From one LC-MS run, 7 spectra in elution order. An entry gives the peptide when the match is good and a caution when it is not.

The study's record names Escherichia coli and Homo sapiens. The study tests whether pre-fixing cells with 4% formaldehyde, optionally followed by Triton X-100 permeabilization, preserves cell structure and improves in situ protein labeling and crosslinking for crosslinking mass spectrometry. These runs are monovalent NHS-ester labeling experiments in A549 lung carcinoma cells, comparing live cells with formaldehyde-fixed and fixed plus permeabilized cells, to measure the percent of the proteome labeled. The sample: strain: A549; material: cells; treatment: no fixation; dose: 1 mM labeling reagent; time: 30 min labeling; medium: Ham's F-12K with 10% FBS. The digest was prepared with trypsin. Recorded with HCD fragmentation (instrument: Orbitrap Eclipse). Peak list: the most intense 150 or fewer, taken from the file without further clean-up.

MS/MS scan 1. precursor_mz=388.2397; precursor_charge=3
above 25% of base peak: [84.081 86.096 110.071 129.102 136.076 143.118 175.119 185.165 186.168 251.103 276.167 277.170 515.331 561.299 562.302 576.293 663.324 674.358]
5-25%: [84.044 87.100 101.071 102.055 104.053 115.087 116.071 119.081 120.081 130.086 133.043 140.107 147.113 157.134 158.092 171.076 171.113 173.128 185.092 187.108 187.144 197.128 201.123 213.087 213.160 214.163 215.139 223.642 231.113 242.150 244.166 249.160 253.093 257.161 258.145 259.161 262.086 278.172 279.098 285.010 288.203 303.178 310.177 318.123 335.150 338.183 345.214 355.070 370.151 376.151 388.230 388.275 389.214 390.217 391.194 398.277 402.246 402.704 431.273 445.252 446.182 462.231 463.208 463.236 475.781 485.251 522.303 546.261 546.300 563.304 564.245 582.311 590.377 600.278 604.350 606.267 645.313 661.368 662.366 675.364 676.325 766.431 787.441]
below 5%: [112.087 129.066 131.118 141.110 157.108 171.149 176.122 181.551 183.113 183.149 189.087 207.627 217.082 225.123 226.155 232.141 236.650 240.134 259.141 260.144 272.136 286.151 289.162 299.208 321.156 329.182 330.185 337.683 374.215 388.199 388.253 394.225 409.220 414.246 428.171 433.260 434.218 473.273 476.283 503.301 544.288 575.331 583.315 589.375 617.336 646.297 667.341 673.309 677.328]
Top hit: LVK(prop)K(prop)HAAQR (confidence 0.75)
Peak labels: 84.044 imm. Q-NH3, 86.096 imm. L/I, 87.100 imm. L/I M+1, 101.071 imm. Q, 110.071 imm. H, 112.087 imm. R-NH3, 157.108 y1-H2O, 158.092 y1-NH3, 175.119 y1, 176.122 y1 M+1, 185.165 a2, 186.168 a2 M+1, 213.160 b2, 214.163 b2 M+1, 286.151 y2-NH3, 303.178 y2, 374.215 y3, 445.252 y4, 475.781 y7²⁺, 476.283 y7²⁺ M+1, 582.311 y5, 583.315 y5 M+1, 766.431 y6

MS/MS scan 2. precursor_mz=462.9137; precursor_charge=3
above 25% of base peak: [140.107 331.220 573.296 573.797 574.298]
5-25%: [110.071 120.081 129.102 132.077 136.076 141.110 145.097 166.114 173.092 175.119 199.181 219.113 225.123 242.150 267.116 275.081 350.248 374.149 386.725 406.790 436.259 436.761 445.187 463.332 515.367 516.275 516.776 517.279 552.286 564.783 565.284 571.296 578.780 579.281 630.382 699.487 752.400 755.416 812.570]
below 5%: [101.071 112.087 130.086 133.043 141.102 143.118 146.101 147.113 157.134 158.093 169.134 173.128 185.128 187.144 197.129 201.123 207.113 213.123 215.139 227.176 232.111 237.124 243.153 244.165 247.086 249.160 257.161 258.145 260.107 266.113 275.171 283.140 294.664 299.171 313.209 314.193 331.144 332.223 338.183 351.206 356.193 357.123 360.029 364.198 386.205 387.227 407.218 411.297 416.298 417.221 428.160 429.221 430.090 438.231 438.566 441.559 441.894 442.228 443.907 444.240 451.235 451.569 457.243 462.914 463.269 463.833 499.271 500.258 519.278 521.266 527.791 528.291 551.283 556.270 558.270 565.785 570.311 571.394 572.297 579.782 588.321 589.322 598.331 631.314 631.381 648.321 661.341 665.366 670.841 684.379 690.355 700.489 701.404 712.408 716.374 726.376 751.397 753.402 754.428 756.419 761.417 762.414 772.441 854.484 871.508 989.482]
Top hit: GK(prop)NC(cam)VAIAADRR (confidence 0.90)
Calculated monoisotopic mass: 1385.7198 Da; Precursor error: -0.4 ppm; Intensity explained: 55%; Bonds covered: 9 of 11; Order not shown by the fragments: A8-D10
Peak labels: 112.087 imm. R-NH3, 133.043 imm. C(cam), 157.134 int. AI-CO, 158.093 y1-NH3, 166.114 y2²⁺, 175.119 y1, 185.128 int. AI, 225.123 b2-NH3, 232.111 int. C(cam)V-CO, 242.150 b2, 243.153 b2 M+1, 247.086 int. NC(cam)-CO, 260.107 int. C(cam)V, 275.081 int. NC(cam), 294.664 y5²⁺, 299.171 int. K(prop)N, 313.209 y2-H2O, 314.193 y2-NH3, 331.144 int. C(cam)VA, 331.220 y2, 332.223 y2 M+1, 338.183 b3-H2O, 351.206 y6²⁺, 356.193 b3, 374.149 int. NC(cam)V, 386.725 y7²⁺, 387.227 y7²⁺ M+1, 429.221 y3-NH3, 436.259 y8²⁺, 436.761 y8²⁺ M+1, 443.907 y11³⁺, 444.240 y11³⁺ M+1, 445.187 int. NC(cam)VA, 457.243 precursor-NH3³⁺, 462.914 precursor³⁺, 499.271 y4-H2O, 500.258 y4-NH3, 516.275 y9²⁺, 516.776 y9²⁺ M+1, 517.279 y9²⁺ M+2, 558.270 int. K(prop)NC(cam)V, 564.783 y10-NH3²⁺, 565.284 y10-NH3²⁺ M+1, 565.785 y10-NH3²⁺ M+2, 570.311 y5-H2O, 571.296 y5-NH3, 572.297 y5-NH3 M+1, 573.296 y10²⁺, 573.797 y10²⁺ M+1, 574.298 y10²⁺ M+2, 588.321 y5, 589.322 y5 M+1, 684.379 y6-NH3, 701.404 y6, 754.428 y7-H2O, 755.416 y7-NH3, 756.419 y7-NH3 M+1, 772.441 y7, 854.484 y8-NH3, 871.508 y8

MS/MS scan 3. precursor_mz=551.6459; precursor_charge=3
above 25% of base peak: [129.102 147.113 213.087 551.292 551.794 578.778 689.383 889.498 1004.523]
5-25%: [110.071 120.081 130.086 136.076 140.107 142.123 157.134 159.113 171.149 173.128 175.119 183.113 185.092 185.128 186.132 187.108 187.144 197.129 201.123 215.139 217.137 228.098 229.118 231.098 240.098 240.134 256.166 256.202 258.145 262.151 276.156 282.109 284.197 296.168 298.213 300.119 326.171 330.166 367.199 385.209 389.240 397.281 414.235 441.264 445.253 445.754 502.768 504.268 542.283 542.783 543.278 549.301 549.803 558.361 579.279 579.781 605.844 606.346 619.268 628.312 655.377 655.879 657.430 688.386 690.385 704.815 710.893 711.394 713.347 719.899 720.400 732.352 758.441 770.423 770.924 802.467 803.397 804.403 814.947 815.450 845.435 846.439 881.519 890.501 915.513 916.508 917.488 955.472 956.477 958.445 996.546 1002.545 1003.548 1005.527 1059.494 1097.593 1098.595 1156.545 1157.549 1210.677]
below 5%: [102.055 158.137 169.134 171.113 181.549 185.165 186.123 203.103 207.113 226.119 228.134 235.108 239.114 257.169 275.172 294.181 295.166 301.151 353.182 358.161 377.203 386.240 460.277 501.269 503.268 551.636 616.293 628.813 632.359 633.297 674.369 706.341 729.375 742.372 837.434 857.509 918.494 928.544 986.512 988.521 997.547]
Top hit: LTEVLTDSHVK(prop)VQK (confidence 0.90)
Calculated monoisotopic mass: 1651.9145 Da; Precursor error: +0.8 ppm; Intensity explained: 23%; Bonds covered: 11 of 13; Order not shown by the fragments: S8-H9, K11-V12
Peak labels: 102.055 imm. E, 110.071 imm. H, 129.102 y1-H2O, 130.086 y1-NH3, 147.113 y1, 187.144 a2, 197.129 b2-H2O, 215.139 b2, 258.145 y2-NH3, 275.172 y2, 326.171 b3-H2O, 330.166 int. TEV, 441.264 y7²⁺, 549.301 y9²⁺, 549.803 y9²⁺ M+1, 558.361 y4, 605.844 y10²⁺, 606.346 y10²⁺ M+1, 655.377 y11²⁺, 655.879 y11²⁺ M+1, 657.430 y5, 710.893 y12-H2O²⁺, 711.394 y12-H2O²⁺ M+1, 719.899 y12²⁺, 720.400 y12²⁺ M+1, 770.423 y13²⁺, 770.924 y13²⁺ M+1, 881.519 y7, 996.546 y8, 997.547 y8 M+1, 1097.593 y9, 1098.595 y9 M+1, 1210.677 y10

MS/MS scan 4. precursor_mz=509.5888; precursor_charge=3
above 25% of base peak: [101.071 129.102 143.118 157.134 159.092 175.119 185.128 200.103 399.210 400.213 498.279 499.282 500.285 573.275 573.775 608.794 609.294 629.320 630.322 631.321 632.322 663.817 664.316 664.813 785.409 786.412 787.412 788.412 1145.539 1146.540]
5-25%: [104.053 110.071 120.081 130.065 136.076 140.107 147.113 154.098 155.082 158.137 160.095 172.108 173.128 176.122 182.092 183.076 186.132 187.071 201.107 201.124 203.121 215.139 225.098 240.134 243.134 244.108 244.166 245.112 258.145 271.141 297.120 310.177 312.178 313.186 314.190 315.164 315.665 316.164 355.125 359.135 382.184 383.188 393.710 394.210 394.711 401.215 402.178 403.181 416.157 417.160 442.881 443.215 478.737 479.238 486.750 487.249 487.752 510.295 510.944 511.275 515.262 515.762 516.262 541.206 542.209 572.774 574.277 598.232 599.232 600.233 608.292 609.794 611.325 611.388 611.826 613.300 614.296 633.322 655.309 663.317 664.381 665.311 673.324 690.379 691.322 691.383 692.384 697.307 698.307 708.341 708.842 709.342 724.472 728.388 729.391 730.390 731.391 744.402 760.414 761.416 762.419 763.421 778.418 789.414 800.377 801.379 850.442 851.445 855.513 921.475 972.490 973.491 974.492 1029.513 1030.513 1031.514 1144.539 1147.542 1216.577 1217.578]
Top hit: unassigned

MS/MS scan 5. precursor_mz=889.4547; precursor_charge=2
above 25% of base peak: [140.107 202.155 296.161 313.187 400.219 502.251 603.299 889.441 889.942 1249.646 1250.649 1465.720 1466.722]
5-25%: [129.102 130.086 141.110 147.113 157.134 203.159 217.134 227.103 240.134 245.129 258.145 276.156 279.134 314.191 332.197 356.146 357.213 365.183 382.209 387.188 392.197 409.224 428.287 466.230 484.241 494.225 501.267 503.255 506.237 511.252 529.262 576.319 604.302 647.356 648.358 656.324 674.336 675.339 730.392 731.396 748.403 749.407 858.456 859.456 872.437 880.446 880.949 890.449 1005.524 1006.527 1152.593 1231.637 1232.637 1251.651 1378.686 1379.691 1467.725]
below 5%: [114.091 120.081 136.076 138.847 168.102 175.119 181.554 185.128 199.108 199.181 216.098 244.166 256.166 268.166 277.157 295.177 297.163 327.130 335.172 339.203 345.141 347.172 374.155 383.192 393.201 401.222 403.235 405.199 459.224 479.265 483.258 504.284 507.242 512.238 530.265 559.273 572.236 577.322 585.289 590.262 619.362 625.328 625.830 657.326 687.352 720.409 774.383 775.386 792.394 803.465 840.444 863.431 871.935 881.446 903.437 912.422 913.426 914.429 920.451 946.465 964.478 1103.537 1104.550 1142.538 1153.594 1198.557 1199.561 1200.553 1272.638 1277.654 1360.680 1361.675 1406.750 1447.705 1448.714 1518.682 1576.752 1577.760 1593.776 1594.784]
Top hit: K(prop)QSEPFFK(prop)ATPEEK (confidence 0.90)
Calculated monoisotopic mass: 1776.8934 Da; Precursor error: +0.8 ppm; Intensity explained: 67%; Bonds covered: 13 of 13; Order not shown by the fragments: none
Peak labels: 120.081 imm. F, 129.102 y1-H2O, 130.086 y1-NH3, 147.113 y1, 157.134 a1, 199.108 int. TP, 216.098 int. QS, 217.134 int. PF-CO, 227.103 int. EP, 245.129 int. PF, 256.166 int. K(prop)A, 258.145 y2-H2O, 276.156 y2, 277.157 y2 M+1, 295.177 b2-H2O, 296.161 b2-NH3, 297.163 b2-NH3 M+1, 313.187 b2, 314.191 b2 M+1, 327.130 int. QSE-H2O, 332.197 int. FK(prop), 339.203 int. K(prop)AT-H2O, 345.141 int. QSE, 356.146 int. PEE, 357.213 int. K(prop)AT, 382.209 b3-H2O, 383.192 b3-NH3, 387.188 y3-H2O, 392.197 int. PFF, 393.201 int. PFF M+1, 400.219 b3, 401.222 b3 M+1, 403.235 int. FK(prop)A, 405.199 y3, 479.265 int. FFK(prop), 484.241 y4-H2O, 501.267 a4, 502.251 y4, 503.255 y4 M+1, 504.284 int. FK(prop)AT, 511.252 b4-H2O, 512.238 b4-NH3, 529.262 b4, 530.265 b4 M+1, 576.319 int. PFFK(prop), 577.322 int. PFFK(prop) M+1, 585.289 y5-H2O, 603.299 y5, 604.302 y5 M+1, 625.328 y10²⁺, 625.830 y10²⁺ M+1, 647.356 int. PFFK(prop)A, 648.358 int. PFFK(prop)A M+1, 656.324 y6-H2O, 657.326 y6-H2O M+1, 674.336 y6, 675.339 y6 M+1, 748.403 int. PFFK(prop)AT, 749.407 int. PFFK(prop)AT M+1, 840.444 y7-H2O, 858.456 y7, 859.456 y7 M+1, 880.446 precursor-H2O²⁺, 880.949 precursor-NH3²⁺, 881.446 precursor-NH3²⁺ M+1, 920.451 b7, 1005.524 y8, 1006.527 y8 M+1, 1152.593 y9, 1153.594 y9 M+1, 1231.637 y10-H2O, 1232.637 y10-H2O M+1, 1249.646 y10, 1250.649 y10 M+1, 1251.651 y10 M+2, 1360.680 y11-H2O, 1361.675 y11-H2O M+1, 1378.686 y11, 1379.691 y11 M+1, 1447.705 y12-H2O, 1448.714 y12-H2O M+1, 1465.720 y12, 1466.722 y12 M+1, 1467.725 y12 M+2, 1576.752 y13-NH3, 1577.760 y13-NH3 M+1, 1593.776 y13, 1594.784 y13 M+1

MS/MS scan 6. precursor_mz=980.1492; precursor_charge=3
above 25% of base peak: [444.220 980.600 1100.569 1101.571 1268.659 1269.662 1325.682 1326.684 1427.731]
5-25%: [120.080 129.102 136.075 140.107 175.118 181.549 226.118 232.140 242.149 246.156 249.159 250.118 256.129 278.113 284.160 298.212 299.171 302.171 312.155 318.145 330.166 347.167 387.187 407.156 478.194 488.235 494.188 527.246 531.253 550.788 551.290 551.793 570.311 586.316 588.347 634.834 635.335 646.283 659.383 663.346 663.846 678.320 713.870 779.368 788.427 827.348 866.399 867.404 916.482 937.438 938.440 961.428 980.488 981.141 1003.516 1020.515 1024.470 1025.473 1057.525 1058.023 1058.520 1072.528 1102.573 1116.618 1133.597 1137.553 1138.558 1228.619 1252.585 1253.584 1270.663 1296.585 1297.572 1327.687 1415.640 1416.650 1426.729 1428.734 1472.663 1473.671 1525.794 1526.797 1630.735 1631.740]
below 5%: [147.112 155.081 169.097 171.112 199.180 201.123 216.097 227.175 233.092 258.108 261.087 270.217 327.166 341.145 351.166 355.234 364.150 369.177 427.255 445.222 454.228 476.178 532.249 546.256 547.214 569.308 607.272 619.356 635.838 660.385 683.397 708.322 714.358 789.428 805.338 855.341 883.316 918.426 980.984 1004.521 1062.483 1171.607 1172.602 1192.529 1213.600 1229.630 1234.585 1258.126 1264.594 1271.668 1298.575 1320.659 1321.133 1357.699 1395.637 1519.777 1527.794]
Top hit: NYEASVDSLTFSVVTGPAPSQEAGTK(prop)AR (confidence 0.85)
Calculated monoisotopic mass: 2937.4356 Da; Precursor error: -3.3 ppm; Intensity explained: 50%; Bonds covered: 16 of 27; Order not shown by the fragments: N1-Y2, S5-V13, G24-K26
Peak labels: 120.080 imm. F, 136.075 imm. Y, 155.081 int. GP, 169.097 int. PA, 175.118 y1, 201.123 int. SL, 216.097 int. SQ, 226.118 int. GPA, 246.156 y2, 250.118 a2, 256.129 int. TGP, 258.108 int. QE, 261.087 b2-NH3, 278.113 b2, 284.160 int. SLT-H2O, 302.171 int. SLT, 327.166 int. TGPA, 364.150 int. YEA, 387.187 int. EASV, 407.156 b3, 478.194 b4, 547.214 b5-H2O, 550.788 y10²⁺, 551.290 y10²⁺ M+1, 551.793 y10²⁺ M+2, 588.347 y5, 634.834 y12²⁺, 635.335 y12²⁺ M+1, 635.838 y12²⁺ M+2, 646.283 b6-H2O, 659.383 y6, 660.385 y6 M+1, 663.346 y13²⁺, 663.846 y13²⁺ M+1, 713.870 y14²⁺, 788.427 y7, 789.428 y7 M+1, 916.482 y8, 961.428 b9-H2O, 1003.516 y9, 1004.521 y9 M+1, 1062.483 b10-H2O, 1100.569 y10, 1101.571 y10 M+1, 1102.573 y10 M+2, 1171.607 y11, 1172.602 y11 M+1, 1268.659 y12, 1269.662 y12 M+1, 1270.663 y12 M+2, 1271.668 y12 M+3, 1296.585 b12-H2O, 1325.682 y13, 1326.684 y13 M+1, 1327.687 y13 M+2, 1395.637 b13-H2O, 1426.729 y14, 1427.731 y14 M+1, 1428.734 y14 M+2, 1525.794 y15, 1526.797 y15 M+1, 1527.794 y15 M+2

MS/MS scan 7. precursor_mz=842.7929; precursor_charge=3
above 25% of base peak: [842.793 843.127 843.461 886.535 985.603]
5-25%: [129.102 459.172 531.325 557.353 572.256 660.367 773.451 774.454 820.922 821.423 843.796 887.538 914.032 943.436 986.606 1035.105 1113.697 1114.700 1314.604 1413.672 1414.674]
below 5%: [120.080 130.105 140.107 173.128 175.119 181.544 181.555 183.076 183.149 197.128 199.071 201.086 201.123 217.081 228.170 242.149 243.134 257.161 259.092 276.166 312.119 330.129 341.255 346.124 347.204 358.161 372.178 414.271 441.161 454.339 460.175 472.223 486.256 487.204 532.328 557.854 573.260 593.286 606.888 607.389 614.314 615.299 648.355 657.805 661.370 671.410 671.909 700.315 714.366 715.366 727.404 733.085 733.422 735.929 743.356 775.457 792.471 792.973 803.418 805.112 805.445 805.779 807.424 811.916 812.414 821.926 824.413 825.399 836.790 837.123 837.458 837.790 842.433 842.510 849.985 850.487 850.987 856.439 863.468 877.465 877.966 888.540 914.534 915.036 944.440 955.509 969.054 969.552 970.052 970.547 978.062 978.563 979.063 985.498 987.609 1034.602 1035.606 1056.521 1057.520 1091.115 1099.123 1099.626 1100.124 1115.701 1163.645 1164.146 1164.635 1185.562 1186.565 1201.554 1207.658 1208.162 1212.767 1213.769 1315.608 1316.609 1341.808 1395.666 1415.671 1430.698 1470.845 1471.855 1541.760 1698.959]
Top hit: unidentified